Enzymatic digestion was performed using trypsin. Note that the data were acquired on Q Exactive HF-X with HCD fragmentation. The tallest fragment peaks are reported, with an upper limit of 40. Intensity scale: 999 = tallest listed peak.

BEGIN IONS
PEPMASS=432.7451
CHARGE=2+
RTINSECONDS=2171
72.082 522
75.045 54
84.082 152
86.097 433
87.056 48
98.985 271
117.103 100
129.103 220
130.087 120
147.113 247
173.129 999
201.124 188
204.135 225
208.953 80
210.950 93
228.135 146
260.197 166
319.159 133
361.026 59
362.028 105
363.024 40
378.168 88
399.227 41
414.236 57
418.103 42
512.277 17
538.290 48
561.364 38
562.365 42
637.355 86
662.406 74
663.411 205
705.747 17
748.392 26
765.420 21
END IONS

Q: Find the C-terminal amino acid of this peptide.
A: Lysine [K].

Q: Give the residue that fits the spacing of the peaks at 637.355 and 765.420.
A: The step is 128.065; glutamine (Q) has residue mass 128.059 and matches it.

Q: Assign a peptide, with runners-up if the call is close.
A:
1) VQVYDIK - 0.99

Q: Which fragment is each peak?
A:
| m/z | ion |
|---|---|
| 147.11 | y(1) |
| 260.20 | y(2) |
| 538.29 | y(4) |
| 637.36 | y(5) |
| 765.42 | y(6) |
| 228.14 | b(2) |
| 129.10 | y(1)-H2O |
| 130.09 | y(1)-NH3 |
| 748.39 | y(6)-NH3 |
| 378.17 | internal VYD |
| 72.08 | immonium V |
| 84.08 | immonium K-NH3 |
| 86.10 | immonium L/I |